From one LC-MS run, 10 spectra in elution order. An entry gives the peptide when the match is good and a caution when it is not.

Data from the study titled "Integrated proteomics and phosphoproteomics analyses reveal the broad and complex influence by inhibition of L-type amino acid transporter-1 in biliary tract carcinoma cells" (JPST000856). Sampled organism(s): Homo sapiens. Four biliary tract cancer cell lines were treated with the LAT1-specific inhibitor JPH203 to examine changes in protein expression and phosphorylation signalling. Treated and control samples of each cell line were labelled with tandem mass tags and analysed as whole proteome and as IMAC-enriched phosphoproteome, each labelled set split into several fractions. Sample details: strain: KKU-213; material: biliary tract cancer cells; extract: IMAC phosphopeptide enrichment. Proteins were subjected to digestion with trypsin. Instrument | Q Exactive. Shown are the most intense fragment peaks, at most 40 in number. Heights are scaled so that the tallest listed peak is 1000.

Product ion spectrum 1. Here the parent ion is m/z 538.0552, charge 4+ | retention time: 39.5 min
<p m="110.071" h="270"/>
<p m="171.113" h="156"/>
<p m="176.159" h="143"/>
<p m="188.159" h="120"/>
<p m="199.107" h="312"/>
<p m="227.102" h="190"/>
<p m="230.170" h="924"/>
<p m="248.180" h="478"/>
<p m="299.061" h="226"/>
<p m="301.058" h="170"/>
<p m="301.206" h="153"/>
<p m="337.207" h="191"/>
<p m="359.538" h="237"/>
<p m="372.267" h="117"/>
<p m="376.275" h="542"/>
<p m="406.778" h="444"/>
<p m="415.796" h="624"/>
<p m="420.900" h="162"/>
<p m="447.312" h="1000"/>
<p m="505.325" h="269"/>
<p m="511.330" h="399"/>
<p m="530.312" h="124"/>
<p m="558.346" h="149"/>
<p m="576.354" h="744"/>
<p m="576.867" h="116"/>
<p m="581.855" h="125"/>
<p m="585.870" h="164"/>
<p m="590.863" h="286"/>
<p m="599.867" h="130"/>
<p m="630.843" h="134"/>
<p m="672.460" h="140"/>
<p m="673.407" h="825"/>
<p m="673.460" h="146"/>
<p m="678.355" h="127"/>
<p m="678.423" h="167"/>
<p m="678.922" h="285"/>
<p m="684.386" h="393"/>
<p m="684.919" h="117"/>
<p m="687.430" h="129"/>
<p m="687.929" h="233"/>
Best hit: [TMT6plex]-K[TMT6plex]RS[Phospho]PSPSPTPEAK[TMT6plex] [fairly confident, 85%]; else [TMT6plex]-K[TMT6plex]RSPS[Phospho]PSPTPEAK[TMT6plex] [doubtful, 5%]
Bonds covered: 5 of 12 | Precursor neutral mass: 2148.192 Da
Ion assignments, taking the likeliest candidate: 230.170 [tag ion], 337.207 [y4++], 372.267 [b2++], 376.275 [y1+], 406.778 [b3-H3PO4++], 447.312 [y2+], 558.346 [y3-H2O+], 576.354 [y3+], 590.863 [b7-H3PO4++], 630.843 [b7-H2O++], 673.407 [y4+]

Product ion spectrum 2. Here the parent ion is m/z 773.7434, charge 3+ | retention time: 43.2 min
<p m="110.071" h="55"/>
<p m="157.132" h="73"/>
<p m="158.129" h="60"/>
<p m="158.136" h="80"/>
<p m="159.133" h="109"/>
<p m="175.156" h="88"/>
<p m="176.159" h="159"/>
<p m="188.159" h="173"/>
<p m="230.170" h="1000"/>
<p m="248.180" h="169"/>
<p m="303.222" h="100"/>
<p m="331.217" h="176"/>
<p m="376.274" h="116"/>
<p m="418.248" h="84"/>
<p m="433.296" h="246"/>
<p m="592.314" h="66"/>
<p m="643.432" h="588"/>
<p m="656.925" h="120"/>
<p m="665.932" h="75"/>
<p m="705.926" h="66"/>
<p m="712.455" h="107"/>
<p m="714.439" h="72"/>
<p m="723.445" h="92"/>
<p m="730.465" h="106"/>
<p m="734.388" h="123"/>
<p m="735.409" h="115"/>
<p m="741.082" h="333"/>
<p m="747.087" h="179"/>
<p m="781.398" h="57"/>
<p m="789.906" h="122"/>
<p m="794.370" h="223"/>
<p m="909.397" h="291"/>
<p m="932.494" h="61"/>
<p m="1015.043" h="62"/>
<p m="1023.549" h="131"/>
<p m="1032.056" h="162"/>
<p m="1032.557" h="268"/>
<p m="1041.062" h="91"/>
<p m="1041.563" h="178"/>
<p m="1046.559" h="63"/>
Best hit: [TMT6plex]-TSSSSDDSK[TMT6plex]RS[Phospho]PLGK[TMT6plex] [fairly confident, 85%]; else [TMT6plex]-TSSSSDDS[Phospho]K[TMT6plex]RSPLGK[TMT6plex] [doubtful, 15%]
Bonds covered: 8 of 14 | Precursor neutral mass: 2318.208 Da
Ion assignments, taking the likeliest candidate: 230.170 [tag ion], 303.222 [a1+], 331.217 [b1+], 376.274 [y1+], 418.248 [b2+], 433.296 [y2+], 592.314 [b4+], 643.432 [y4+], 656.925 [y8-H3PO4++], 712.455 [y5-H3PO4+], 714.439 [y9-H3PO4++], 741.082 [precursor-H3PO4+++], 789.906 [b11-H3PO4++], 794.370 [b6+], 909.397 [b7+]

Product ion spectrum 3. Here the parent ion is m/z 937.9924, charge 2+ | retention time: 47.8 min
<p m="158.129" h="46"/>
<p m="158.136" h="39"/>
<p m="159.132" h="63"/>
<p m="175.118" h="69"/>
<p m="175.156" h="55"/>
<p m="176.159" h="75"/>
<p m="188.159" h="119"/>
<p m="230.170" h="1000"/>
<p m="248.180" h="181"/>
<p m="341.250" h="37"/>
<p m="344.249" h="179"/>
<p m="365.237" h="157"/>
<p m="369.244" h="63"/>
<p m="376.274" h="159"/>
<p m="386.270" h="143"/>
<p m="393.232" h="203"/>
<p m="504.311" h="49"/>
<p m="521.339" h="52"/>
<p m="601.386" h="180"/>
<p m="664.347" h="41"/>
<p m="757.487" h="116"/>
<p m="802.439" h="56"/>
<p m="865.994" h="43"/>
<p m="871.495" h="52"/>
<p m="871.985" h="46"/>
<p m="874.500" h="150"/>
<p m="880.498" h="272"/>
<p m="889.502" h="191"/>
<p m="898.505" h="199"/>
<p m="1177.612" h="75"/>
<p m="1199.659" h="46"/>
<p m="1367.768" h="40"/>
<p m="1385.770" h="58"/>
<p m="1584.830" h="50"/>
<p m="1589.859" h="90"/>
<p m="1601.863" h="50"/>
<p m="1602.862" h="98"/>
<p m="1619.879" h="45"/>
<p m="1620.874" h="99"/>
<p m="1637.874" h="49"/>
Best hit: [TMT6plex]-RYPSSISSS[Phospho]PQK[TMT6plex] [doubtful, 25%]; else [TMT6plex]-RYPSS[Phospho]ISSSPQK[TMT6plex] [doubtful, 25%]; else [TMT6plex]-RYPS[Phospho]SISSSPQK[TMT6plex] [doubtful, 20%]; else [TMT6plex]-RYPSSIS[Phospho]SSPQK[TMT6plex] [doubtful, 10%]
Precursor neutral mass: 1873.970 Da
Ion assignments, taking the likeliest candidate: 230.170 [tag ion], 376.274 [y1+], 386.270 [b1+], 521.339 [a2+], 601.386 [y3+], 802.439 [b5-H2O+]

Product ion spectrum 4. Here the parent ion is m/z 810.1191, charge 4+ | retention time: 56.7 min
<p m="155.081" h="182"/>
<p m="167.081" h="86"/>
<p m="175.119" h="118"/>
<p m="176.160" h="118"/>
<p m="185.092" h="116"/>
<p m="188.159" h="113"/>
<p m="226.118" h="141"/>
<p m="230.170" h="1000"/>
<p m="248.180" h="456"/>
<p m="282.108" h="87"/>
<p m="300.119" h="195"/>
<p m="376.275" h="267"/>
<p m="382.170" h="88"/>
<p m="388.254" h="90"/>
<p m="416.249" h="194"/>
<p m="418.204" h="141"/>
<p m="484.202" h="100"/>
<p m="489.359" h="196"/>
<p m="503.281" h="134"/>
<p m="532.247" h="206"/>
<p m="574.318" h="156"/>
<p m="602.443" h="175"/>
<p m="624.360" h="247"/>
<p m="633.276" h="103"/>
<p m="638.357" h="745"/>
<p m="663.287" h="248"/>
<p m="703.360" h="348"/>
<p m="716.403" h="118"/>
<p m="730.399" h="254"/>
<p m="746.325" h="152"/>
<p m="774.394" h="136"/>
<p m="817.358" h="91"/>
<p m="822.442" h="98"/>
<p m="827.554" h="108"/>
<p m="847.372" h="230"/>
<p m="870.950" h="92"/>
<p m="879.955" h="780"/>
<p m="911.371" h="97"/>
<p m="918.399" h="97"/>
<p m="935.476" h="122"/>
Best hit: [TMT6plex]-WSAEASGK[TMT6plex]PSPSDPGSGTATM[Oxidation]MNS[Phospho]SSR [doubtful, 35%]; else [TMT6plex]-WSAEASGK[TMT6plex]PSPSDPGSGTATM[Oxidation]MNSSS[Phospho]R [doubtful, 30%]; else [TMT6plex]-WSAEASGK[TMT6plex]PSPSDPGSGTATM[Oxidation]MNSS[Phospho]SR [doubtful, 30%]
Precursor neutral mass: 3236.447 Da
Ion assignments, taking the likeliest candidate: 155.081 [int(PG)], 167.081 [int(PS-H2O)], 175.119 [y1+], 185.092 [int(PS)], 230.170 [tag ion], 282.108 [int(PSD-H2O)], 300.119 [int(PSD)], 388.254 [a1+], 416.249 [b1+], 418.204 [y4-H3PO4+], 484.202 [int(PSPSD)], 503.281 [b2+], 532.247 [y5-H3PO4+], 574.318 [b3+], 638.357 [b8++], 663.287 [y6-H3PO4+], 703.360 [b4+], 730.399 [b10++], 774.394 [b5+], 822.442 [b12++], 870.950 [b13-H2O++], 879.955 [b13++], 911.371 [y8-H3PO4+]

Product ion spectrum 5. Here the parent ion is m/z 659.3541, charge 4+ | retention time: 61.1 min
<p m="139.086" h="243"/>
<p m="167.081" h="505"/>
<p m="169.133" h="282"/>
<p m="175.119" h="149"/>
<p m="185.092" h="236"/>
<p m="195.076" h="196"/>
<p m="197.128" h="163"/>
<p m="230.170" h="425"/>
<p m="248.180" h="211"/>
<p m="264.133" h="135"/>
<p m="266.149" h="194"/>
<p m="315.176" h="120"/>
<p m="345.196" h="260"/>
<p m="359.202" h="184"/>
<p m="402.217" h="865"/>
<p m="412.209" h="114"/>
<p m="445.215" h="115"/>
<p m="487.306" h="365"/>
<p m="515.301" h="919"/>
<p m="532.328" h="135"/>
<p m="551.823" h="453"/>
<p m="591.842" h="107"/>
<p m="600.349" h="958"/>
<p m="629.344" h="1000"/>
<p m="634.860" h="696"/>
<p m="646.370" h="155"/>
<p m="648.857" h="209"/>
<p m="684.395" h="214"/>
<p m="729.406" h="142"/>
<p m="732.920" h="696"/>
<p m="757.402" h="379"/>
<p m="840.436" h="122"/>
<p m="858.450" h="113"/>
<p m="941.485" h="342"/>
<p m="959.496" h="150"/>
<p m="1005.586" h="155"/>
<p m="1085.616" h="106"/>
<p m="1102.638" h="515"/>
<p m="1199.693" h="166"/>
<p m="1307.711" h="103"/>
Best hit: [TMT6plex]-DGLNQTTIPVS[Phospho]PPSTTK[TMT6plex]PSR [confident, 99%]
Bonds covered: 12 of 19 | Precursor neutral mass: 2633.387 Da
Ion assignments: 167.081 [int(PS-H2O)], 169.133 [int(PV-CO)], 175.119 [y1+], 185.092 [int(PS)], 197.128 [int(PV)], 230.170 [tag ion], 345.196 [b1+], 359.202 [y3+], 402.217 [b2+], 487.306 [a3+], 515.301 [b3+], 551.823 [y8++], 591.842 [y9-NH3++], 600.349 [y9++], 629.344 [b4+], 634.860 [precursor-H3PO4++++], 684.395 [y11-H3PO4++], 729.406 [a5+], 732.920 [y12-H3PO4++], 757.402 [b5+], 840.436 [b6-H2O+], 858.450 [b6+], 941.485 [b7-H2O+], 959.496 [b7+], 1005.586 [y7+], 1085.616 [y8-NH3+], 1102.638 [y8+], 1199.693 [y9+]

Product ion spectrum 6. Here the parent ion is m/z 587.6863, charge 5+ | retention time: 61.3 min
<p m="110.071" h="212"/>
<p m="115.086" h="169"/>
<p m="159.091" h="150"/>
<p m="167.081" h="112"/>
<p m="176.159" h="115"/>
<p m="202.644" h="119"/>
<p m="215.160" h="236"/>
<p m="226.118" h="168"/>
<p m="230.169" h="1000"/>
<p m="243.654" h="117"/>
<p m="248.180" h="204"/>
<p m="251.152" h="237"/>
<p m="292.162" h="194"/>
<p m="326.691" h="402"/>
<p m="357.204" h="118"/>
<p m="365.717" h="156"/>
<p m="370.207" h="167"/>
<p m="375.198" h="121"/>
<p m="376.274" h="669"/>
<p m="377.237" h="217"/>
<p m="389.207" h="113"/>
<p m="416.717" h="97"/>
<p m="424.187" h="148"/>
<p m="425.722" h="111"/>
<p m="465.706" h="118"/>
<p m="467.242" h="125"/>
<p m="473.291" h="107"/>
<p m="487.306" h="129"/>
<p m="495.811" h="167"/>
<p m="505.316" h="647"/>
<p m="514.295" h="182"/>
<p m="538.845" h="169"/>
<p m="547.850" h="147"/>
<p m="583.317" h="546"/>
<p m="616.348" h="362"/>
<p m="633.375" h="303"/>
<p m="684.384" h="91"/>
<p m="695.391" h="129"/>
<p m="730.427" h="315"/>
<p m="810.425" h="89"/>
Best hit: [TMT6plex]-FHS[Phospho]PS[Phospho]TTWSPNK[TMT6plex]DTPQEK[TMT6plex] [tentative, 40%]; else [TMT6plex]-FHS[Phospho]PSTTWS[Phospho]PNK[TMT6plex]DTPQEK[TMT6plex] [doubtful, 25%]; else [TMT6plex]-FHS[Phospho]PSTTWSPNK[TMT6plex]DT[Phospho]PQEK[TMT6plex] [doubtful, 10%]; else [TMT6plex]-FHS[Phospho]PSTT[Phospho]WSPNK[TMT6plex]DTPQEK[TMT6plex] [doubtful, 5%]
Precursor neutral mass: 2933.395 Da
Ion assignments, taking the likeliest candidate: 110.071 [Imm-H], 159.091 [Imm-W], 226.118 [int(PQ)], 230.169 [tag ion], 292.162 [b3-H3PO4++], 357.204 [y4-NH3++], 365.717 [y4++], 376.274 [y1+], 377.237 [b1+], 424.187 [b5-H3PO4++], 473.291 [int(K[TMT6plex]D)], 487.306 [y2-H2O+], 505.316 [y2+], 514.295 [b2+], 583.317 [b3-H3PO4+], 616.348 [y3-NH3+], 633.375 [y3+], 684.384 [int(PNK[TMT6plex]D)], 730.427 [y4+]

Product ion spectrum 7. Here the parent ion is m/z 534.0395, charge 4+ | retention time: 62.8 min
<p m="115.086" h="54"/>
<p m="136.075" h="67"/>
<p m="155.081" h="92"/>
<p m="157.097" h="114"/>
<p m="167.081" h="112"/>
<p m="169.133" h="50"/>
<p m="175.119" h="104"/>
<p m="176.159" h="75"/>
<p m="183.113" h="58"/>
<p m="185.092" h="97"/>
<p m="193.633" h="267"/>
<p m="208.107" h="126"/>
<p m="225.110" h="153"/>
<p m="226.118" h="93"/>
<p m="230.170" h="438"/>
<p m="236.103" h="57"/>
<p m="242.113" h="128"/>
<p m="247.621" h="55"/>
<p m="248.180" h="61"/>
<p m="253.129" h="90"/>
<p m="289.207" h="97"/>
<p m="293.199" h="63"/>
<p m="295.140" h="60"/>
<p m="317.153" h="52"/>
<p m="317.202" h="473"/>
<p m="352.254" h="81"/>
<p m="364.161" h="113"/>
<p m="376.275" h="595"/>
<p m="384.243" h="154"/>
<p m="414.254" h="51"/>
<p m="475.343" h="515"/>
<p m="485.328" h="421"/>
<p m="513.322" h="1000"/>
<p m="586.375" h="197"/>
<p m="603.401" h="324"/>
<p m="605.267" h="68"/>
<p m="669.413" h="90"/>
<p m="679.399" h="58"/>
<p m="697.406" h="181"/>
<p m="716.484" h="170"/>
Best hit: [TMT6plex]-SPVPSPGSSS[Phospho]PQLQVK[TMT6plex] [tentative, 60%]; else [TMT6plex]-SPVPSPGS[Phospho]SSPQLQVK[TMT6plex] [doubtful, 15%]; else [TMT6plex]-SPVPSPGSS[Phospho]SPQLQVK[TMT6plex] [doubtful, 15%]
Precursor neutral mass: 2132.129 Da
Ion assignments, taking the likeliest candidate: 155.081 [int(PG)], 157.097 [int(PS-CO)], 167.081 [int(PS-H2O)], 185.092 [int(PS)], 226.118 [int(PQ)], 230.170 [tag ion], 242.113 [int(SPG)], 289.207 [a1+], 317.202 [b1+], 376.275 [y1+], 414.254 [b2+], 475.343 [y2+], 485.328 [a3+], 513.322 [b3+], 586.375 [y3-NH3+], 603.401 [y3+], 669.413 [a5+], 679.399 [b5-H2O+], 697.406 [b5+], 716.484 [y4+]

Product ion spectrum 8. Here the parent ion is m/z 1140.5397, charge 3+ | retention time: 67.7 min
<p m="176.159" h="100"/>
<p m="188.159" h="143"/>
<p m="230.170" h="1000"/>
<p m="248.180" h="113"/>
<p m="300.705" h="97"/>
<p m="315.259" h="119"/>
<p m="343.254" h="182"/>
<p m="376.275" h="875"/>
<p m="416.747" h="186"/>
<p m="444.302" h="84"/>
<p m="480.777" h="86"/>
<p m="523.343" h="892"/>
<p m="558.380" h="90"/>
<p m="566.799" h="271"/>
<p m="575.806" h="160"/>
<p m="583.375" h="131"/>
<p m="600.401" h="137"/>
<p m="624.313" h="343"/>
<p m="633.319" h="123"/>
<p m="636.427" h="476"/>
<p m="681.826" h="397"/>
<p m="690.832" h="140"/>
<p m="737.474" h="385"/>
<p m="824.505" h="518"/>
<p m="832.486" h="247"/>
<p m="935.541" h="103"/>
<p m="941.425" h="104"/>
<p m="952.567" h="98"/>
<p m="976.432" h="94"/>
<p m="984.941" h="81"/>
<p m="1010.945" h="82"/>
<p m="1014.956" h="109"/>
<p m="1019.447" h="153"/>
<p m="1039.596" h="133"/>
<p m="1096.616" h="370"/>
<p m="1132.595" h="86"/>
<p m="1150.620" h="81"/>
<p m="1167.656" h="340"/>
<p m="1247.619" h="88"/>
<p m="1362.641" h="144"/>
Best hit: [TMT6plex]-LTRYS[Phospho]QGDDDGSSSSGGSSVAGSQSTLFK[TMT6plex] [confident, 99%]
Bonds covered: 12 of 28 | Precursor neutral mass: 3418.597 Da
Ion assignments: 230.170 [tag ion], 300.705 [b3++], 315.259 [a1+], 343.254 [b1+], 376.275 [y1+], 416.747 [b5-H3PO4++], 444.302 [b2+], 480.777 [b6-H3PO4++], 523.343 [y2+], 566.799 [b8-H3PO4++], 583.375 [b3-NH3+], 600.401 [b3+], 624.313 [b9-H3PO4++], 636.427 [y3+], 681.826 [b10-H3PO4++], 737.474 [y4+], 824.505 [y5+], 832.486 [b5-H3PO4+], 935.541 [y6-NH3+], 941.425 [b17-H3PO4++], 952.567 [y6+], 984.941 [b18-H3PO4++], 1039.596 [y7+], 1096.616 [y8+], 1132.595 [b8-H3PO4+], 1150.620 [y9-NH3+], 1167.656 [y9+], 1247.619 [b9-H3PO4+], 1362.641 [b10-H3PO4+]

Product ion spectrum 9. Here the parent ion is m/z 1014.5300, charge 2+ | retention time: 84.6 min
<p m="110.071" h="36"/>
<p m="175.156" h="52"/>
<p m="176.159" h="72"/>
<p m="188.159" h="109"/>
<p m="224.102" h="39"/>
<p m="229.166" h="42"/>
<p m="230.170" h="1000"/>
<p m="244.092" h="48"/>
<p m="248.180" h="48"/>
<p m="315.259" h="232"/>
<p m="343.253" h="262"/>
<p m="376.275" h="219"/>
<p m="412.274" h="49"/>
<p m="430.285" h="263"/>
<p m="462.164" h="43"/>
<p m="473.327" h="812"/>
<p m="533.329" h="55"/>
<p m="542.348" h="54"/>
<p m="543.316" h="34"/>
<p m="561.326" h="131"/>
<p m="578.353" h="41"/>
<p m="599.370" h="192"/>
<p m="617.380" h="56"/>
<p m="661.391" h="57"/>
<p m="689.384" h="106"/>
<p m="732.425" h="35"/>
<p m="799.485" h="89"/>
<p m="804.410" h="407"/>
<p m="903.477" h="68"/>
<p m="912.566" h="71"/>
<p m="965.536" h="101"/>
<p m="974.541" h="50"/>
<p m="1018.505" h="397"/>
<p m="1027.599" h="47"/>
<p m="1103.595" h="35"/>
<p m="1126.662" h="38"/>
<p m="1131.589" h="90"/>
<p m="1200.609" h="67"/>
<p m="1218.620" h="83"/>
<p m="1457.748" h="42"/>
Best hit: [TMT6plex]-ISMQDVDLSLGS[Phospho]PK[TMT6plex] [confident, 98%]
Bonds covered: 11 of 13 | Precursor neutral mass: 2027.045 Da
Ion assignments: 230.170 [tag ion], 244.092 [int(QD)], 315.259 [a1+], 343.253 [b1+], 376.275 [y1+], 412.274 [b2-H2O+], 430.285 [b2+], 462.164 [int(SMQD)], 473.327 [y2+], 533.329 [a3+], 542.348 [y3-H3PO4+], 543.316 [b3-H2O+], 561.326 [b3+], 599.370 [y4-H3PO4+], 661.391 [a4+], 689.384 [b4+], 799.485 [y6-H3PO4+], 804.410 [b5+], 903.477 [b6+], 912.566 [y7-H3PO4+], 965.536 [precursor-H3PO4++], 1018.505 [b7+], 1027.599 [y8-H3PO4+], 1103.595 [a8+], 1126.662 [y9-H3PO4+], 1131.589 [b8+], 1200.609 [b9-H2O+], 1218.620 [b9+], 1457.748 [b12-H3PO4+]

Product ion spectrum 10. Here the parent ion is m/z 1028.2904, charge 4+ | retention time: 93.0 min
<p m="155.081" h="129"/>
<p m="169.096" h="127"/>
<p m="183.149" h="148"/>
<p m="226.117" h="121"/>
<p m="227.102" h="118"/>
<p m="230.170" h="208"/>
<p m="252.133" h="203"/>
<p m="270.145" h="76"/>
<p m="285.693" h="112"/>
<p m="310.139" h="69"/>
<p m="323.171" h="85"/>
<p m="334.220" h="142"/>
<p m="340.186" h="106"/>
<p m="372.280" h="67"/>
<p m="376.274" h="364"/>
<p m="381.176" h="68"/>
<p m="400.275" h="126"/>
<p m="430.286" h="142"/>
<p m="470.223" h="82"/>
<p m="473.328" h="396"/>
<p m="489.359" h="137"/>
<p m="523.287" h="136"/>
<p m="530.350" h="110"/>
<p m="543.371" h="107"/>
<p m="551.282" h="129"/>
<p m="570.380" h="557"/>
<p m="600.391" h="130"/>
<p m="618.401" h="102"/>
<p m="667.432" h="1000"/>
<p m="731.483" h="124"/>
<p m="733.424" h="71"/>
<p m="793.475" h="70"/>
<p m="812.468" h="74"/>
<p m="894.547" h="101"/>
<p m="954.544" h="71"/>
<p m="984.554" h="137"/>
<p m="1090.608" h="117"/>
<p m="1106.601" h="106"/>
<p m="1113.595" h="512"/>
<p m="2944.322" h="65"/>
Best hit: [TMT6plex]-TVLGPDTAEPATAEAAVAPPDAGLPLPGLPAEGS[Phospho]PPPK[TMT6plex] [fairly confident, 90%]
Bonds covered: 10 of 37 | Precursor neutral mass: 4109.132 Da
Ion assignments: 155.081 [int(GP)], 169.096 [int(PA)], 227.102 [int(EP)], 230.170 [tag ion], 252.133 [int(PAT-H2O)], 270.145 [int(PAT)], 285.693 [y3++], 310.139 [int(PPD)], 334.220 [y4++], 376.274 [y1+], 381.176 [int(APPD)], 430.286 [b2+], 470.223 [int(PATAE)], 473.328 [y2+], 543.371 [b3+], 551.282 [int(PPDAGL)], 570.380 [y3+], 600.391 [b4+], 667.432 [y4+], 793.475 [y6-H3PO4+], 812.468 [b6+], 984.554 [b8+], 1090.608 [y9-H3PO4+], 1113.595 [b9+]